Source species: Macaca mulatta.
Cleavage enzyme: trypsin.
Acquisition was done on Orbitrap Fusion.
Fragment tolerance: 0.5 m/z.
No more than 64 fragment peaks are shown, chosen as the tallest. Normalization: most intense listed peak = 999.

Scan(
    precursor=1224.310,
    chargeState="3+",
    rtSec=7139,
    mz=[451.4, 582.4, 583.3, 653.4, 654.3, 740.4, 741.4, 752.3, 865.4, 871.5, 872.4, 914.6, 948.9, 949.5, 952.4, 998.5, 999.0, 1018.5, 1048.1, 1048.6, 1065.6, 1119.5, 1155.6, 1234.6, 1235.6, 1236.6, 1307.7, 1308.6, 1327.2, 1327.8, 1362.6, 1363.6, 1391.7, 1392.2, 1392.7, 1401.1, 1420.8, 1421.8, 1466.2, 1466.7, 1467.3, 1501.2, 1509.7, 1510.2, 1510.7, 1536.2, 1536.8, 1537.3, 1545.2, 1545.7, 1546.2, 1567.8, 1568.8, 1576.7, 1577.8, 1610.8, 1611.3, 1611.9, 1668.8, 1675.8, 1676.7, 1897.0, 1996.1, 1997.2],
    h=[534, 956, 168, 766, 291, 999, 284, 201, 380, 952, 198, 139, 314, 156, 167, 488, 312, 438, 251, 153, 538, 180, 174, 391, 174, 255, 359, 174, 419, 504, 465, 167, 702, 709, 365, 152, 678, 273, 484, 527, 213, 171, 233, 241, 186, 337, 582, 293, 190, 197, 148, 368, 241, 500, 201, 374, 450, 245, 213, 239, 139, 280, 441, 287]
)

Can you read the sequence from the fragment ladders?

Since the precursor at m/z 1224.310 has charge 3+, its neutral mass is 3669.908 Da.

The y ladder begins at 19.018 (water plus a proton) and is read from the C-terminus:
y1 451.4: +432.4 = K(+304.21)
y2 582.4: +131.0 = M
y3 653.4: +71.0 = A
y4 740.4: +87.0 = S
y5 871.5: +131.1 = M
y6 1018.5: +147.0 = F
y7 1119.5: +101.0 = T
y8 1234.6: +115.1 = D
y9 1362.6: +128.0 = Q
y11 1576.7: +214.1 = tentatively D + V, or L/I + T, order unknown
y12 1675.8: +99.1 = V
Going from the last y ion to the whole peptide (MH+): 1995.1 = residues left unassigned

Reading from the N-terminal end, the b series starts at a proton (1.007):
b? 752.3: +751.3 = residues left unassigned
b? 865.4: +113.1 = L/I
b? 952.4: +87.0 = S
b? 1065.6: +113.2 = L/I
b? 1236.6: +171.0 = tentatively G + N, order unknown
b? 1307.7: +71.1 = A
b? 1420.8: +113.1 = L/I
b? 1567.8: +147.0 = F
b? 1668.8: +101.0 = T
b? 1897.0: +228.2 = tentatively D + L/I, or E + V, or M + P, or N + N, order unknown
b? 1996.1: +99.1 = V

Partial sequence: (751.3 Da)LSL(171.0 Da)ALFT(228.2 Da)VV(214.1 Da)QDTFMSAMK[TMTpro]. Leu and Ile weigh the same, so both are written L.

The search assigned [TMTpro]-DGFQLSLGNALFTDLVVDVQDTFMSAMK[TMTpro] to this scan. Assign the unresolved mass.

[TMTpro]-DGFQ accounts for the 751.3 gap (calc. 751.383).
GN accounts for the 171.0 gap (calc. 171.064).
DL accounts for the 228.2 gap (calc. 228.111).
DV accounts for the 214.1 gap (calc. 214.095).
Whole peptide: calculated 3669.892 Da, measured 3669.908.

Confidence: almost certain, 99%
Peak assignments:
451.4 → y1
582.4 → y2
583.3 → y2 M+1
653.4 → y3
654.3 → y3 M+1
740.4 → y4
741.4 → y4 M+1
752.3 → b4
865.4 → b5
871.5 → y5
872.4 → y5 M+1
948.9 → b15++
952.4 → b6
998.5 → b16++
1018.5 → y6
1048.1 → b17++
1065.6 → b7
1119.5 → y7
1155.6 → b19++
1234.6 → y8
1235.6 → y8 M+1
1236.6 → b9
1307.7 → b10
1308.6 → b10 M+1
1327.2 → b22++
1362.6 → y9
1363.6 → y9 M+1
1391.7 → b23-H2O++
1401.1 → b23++
1420.8 → b11
1421.8 → b11 M+1
1466.7 → b24++
1501.2 → b25-H2O++ or b25-NH3++
1510.2 → b25++
1536.2 → b26-H2O++
1545.7 → b26++
1567.8 → b12
1568.8 → b12 M+1
1576.7 → y11
1577.8 → y11 M+1
1610.8 → b27++
1668.8 → b13
1675.8 → y12
1676.7 → y12 M+1
1897.0 → b15
1996.1 → b16
1997.2 → b16 M+1